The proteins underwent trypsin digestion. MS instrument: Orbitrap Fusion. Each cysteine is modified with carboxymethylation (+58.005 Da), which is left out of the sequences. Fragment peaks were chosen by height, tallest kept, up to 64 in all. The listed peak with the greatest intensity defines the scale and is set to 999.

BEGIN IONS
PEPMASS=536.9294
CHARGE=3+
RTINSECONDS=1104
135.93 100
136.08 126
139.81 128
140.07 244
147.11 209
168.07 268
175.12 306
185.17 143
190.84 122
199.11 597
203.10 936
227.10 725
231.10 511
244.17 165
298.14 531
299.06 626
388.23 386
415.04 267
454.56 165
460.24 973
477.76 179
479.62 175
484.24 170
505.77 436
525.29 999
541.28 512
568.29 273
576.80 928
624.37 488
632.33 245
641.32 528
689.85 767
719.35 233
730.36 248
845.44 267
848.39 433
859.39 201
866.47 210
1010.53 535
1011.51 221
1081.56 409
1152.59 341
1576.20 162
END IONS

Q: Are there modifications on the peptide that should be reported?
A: No, none to report.

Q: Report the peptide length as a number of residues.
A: 15 residues long.

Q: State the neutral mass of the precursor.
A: M = (m/z − 1.00728) × 3 = 1607.766 Da.

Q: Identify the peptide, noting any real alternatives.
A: TEPEAAGSNQVHNVR - 99%

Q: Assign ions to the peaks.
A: 175.12 y1, 199.11 int(EP-CO), 203.10 a2, 227.10 int(EP), 231.10 b2, 298.14 int(PEA), 388.23 y3, 460.24 y13^3, 505.77 y9^2, 525.29 y4, 541.28 y10^2, 568.29 y11-NH3^2, 576.80 y11^2, 624.37 y5, 632.33 y12-H2O^2, 641.32 y12^2, 689.85 y13^2, 866.47 y7, 1010.53 y9, 1081.56 y10, 1152.59 y11